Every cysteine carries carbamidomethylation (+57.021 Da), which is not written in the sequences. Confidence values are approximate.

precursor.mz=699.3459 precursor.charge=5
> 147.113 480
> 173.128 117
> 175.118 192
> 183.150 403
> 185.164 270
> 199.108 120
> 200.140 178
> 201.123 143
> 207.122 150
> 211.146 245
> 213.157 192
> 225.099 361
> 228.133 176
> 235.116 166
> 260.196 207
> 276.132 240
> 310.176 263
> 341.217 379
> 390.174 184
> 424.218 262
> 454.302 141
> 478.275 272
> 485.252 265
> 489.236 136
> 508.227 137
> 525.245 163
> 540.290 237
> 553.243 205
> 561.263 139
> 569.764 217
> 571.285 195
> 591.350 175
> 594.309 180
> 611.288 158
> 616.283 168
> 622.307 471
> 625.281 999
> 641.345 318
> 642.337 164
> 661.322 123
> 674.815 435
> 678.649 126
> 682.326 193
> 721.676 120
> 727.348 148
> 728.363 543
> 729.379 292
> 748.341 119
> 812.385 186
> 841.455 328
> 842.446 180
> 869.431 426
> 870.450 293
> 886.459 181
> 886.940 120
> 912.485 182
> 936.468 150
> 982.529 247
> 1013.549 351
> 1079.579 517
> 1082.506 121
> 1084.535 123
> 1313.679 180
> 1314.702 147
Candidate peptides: no reliable match
Neutral mass: 3491.693 Da

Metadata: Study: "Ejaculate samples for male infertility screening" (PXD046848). Derived from Homo sapiens. Sample details: material: whole ejaculate; clinical group: healthy normozoospermic fertile. Digestion of the proteins employed trypsin. Mass spectrometer: Q Exactive HF.